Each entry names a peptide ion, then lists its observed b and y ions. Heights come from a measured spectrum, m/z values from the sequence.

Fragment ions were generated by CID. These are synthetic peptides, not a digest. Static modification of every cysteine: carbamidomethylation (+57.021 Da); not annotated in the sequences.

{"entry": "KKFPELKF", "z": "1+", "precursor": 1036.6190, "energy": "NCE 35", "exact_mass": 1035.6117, "mz_array": [294.181, 404.266, 407.265, 501.318, 630.361, 633.361, 743.445, 780.429, 871.540, 908.524], "intensity_array": [1, 7, 15, 3, 16, 76, 72, 34, 100, 15], "assignment": ["y2", "b3", "y3", "b4", "b5", "y5", "b6", "y6", "b7", "y7"]}

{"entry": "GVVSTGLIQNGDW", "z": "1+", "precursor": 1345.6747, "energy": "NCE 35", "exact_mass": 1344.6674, "mz_array": [491.188, 614.351, 619.247, 727.435, 732.331, 845.415, 855.493, 902.437, 969.536, 1003.484, 1026.558, 1090.516, 1141.585, 1189.585, 1288.653], "intensity_array": [9, 21, 66, 55, 47, 11, 38, 26, 43, 30, 23, 57, 100, 17, 6], "assignment": ["y4", "b7", "y5", "b8", "y6", "y7", "b9", "y8", "b10", "y9", "b11", "y10", "b12", "y11", "y12"]}

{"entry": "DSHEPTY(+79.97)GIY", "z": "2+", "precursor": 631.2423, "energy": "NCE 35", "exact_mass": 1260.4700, "mz_array": [182.081, 295.165, 352.187, 469.168, 484.163, 530.213, 540.705, 566.221, 573.729, 595.216, 667.268, 793.317, 910.298, 967.319, 1080.403], "intensity_array": [6, 1, 3, 2, 11, 4, 67, 2, 2, 5, 3, 2, 12, 37, 100], "assignment": ["y1", "y2", "y3", "b4", "b8^2", "y8^2", "b9^2", "b5", "y9^2", "y4", "b6", "y6", "b7", "b8", "b9"]}

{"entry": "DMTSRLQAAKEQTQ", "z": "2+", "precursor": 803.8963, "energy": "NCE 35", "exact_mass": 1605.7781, "mz_array": [248.124, 376.183, 452.221, 487.740, 505.225, 586.823, 591.255, 616.309, 630.339, 633.320, 680.338, 704.340, 730.862, 746.383, 775.394, 832.398, 903.435, 974.472, 1016.537, 1102.567, 1231.610, 1259.670, 1359.669, 1360.718], "intensity_array": [3, 2, 5, 8, 2, 1, 8, 11, 4, 17, 22, 22, 18, 36, 100, 31, 28, 50, 4, 38, 16, 1, 4, 3], "assignment": ["y2", "y3", "b8^2", "b9^2", "y4", "y10^2", "b5", "b11^2", "y11^2", "y5", "b12^2", "b6", "b13^2", "y13^2", "y7", "b7", "b8", "b9", "y9", "b10", "b11", "y11", "b12", "y12"]}

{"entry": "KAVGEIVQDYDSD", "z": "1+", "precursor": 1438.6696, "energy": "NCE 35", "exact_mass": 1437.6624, "mz_array": [485.272, 499.167, 598.356, 697.424, 742.253, 825.483, 841.321, 940.510, 954.405, 1103.573, 1140.469, 1218.600, 1239.538, 1305.632], "intensity_array": [14, 9, 45, 73, 23, 55, 9, 100, 5, 27, 9, 64, 5, 9], "assignment": ["b5", "y4", "b6", "b7", "y6", "b8", "y7", "b9", "y8", "b10", "y10", "b11", "y11", "b12"]}

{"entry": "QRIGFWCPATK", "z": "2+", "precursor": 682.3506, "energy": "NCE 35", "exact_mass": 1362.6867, "mz_array": [248.160, 285.167, 398.251, 416.250, 474.729, 540.271, 558.774, 576.281, 602.341, 609.298, 618.321, 762.360, 788.420, 948.451, 966.450, 1079.534, 1116.541, 1217.588, 1235.635], "intensity_array": [21, 7, 14, 79, 7, 7, 14, 29, 14, 29, 29, 21, 43, 100, 14, 29, 50, 36, 7], "assignment": ["y2", "b2", "b3", "y4", "b7^2", "y9^2", "b9^2", "y5", "b5", "b10^2", "y10^2", "y6", "b6", "b7", "y8", "y9", "b9", "b10", "y10"]}

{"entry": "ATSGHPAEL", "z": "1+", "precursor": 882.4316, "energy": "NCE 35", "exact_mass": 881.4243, "mz_array": [429.234, 454.204, 551.257, 566.293, 622.294, 623.315, 710.347, 751.337, 811.394], "intensity_array": [33, 100, 9, 7, 29, 11, 17, 92, 5], "assignment": ["y4", "b5", "b6", "y5", "b7", "y6", "y7", "b8", "y8"]}

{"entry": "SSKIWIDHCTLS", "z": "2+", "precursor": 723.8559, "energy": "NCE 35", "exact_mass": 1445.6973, "mz_array": [303.166, 358.211, 416.250, 480.212, 484.253, 564.269, 602.330, 614.793, 617.271, 636.824, 671.335, 680.340, 715.414, 732.298, 830.441, 845.382, 967.500, 1031.462, 1127.530, 1144.546, 1228.578], "intensity_array": [4, 2, 20, 5, 2, 5, 15, 47, 24, 12, 100, 6, 26, 9, 15, 17, 12, 31, 4, 13, 4], "assignment": ["b3", "b6^2", "b4", "y4", "b8^2", "b9^2", "b5", "b10^2", "y5", "y10^2", "b11^2", "y11^2", "b6", "y6", "b7", "y7", "b8", "y8", "b9", "y9", "b10"]}

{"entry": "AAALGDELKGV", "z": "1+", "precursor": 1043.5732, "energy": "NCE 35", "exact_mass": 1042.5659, "mz_array": [303.203, 384.224, 416.287, 499.251, 545.329, 628.294, 660.356, 717.378, 741.378, 830.462, 869.473, 901.499, 926.494, 972.536], "intensity_array": [3, 3, 7, 9, 11, 54, 4, 17, 90, 23, 38, 23, 100, 4], "assignment": ["y3", "b5", "y4", "b6", "y5", "b7", "y6", "y7", "b8", "y8", "b9", "y9", "b10", "y10"]}

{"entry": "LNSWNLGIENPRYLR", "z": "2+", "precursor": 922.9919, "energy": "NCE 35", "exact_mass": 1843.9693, "mz_array": [288.203, 315.166, 451.266, 474.257, 501.246, 530.799, 559.309, 607.367, 615.289, 672.873, 697.862, 704.420, 728.373, 765.912, 779.394, 785.394, 809.428, 818.463, 835.936, 866.450, 898.478, 947.506, 1027.521, 1060.590, 1117.611, 1141.564, 1230.695, 1344.738, 1394.718, 1530.818, 1557.781, 1670.865], "intensity_array": [3, 5, 22, 3, 5, 6, 12, 8, 19, 13, 1, 37, 10, 21, 1, 6, 49, 100, 5, 22, 10, 10, 10, 4, 23, 5, 8, 6, 17, 3, 10, 44], "assignment": ["y2", "b3", "y3", "y7^2", "b4", "y8^2", "y9^2", "y4", "b5", "y11^2", "b12^2", "y5", "b6", "y12^2", "b13^2", "b7", "y13^2", "y6", "b14^2", "y14^2", "b8", "y7", "b9", "y8", "y9", "b10", "y10", "y11", "b12", "y12", "b13", "b14"]}

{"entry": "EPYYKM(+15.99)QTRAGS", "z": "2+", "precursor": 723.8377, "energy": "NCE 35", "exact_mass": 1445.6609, "mz_array": [491.257, 529.258, 610.790, 659.316, 681.324, 766.351, 894.446, 1057.466], "intensity_array": [6, 11, 39, 100, 6, 11, 11, 6], "assignment": ["y5", "y9^2", "y10^2", "y11^2", "b5", "y7", "y8", "b8"]}

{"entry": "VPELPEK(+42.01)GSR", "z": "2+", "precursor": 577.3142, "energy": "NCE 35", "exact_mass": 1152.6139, "mz_array": [197.128, 319.172, 326.171, 358.190, 414.732, 439.255, 489.278, 527.780, 618.321, 665.350, 715.373, 828.457, 835.456, 957.500, 1054.553], "intensity_array": [5, 3, 10, 9, 2, 17, 4, 100, 2, 1, 78, 18, 2, 16, 2], "assignment": ["b2", "y3", "b3", "y6^2", "y7^2", "b4", "y4", "y9^2", "y5", "b6", "y6", "y7", "b7", "y8", "y9"]}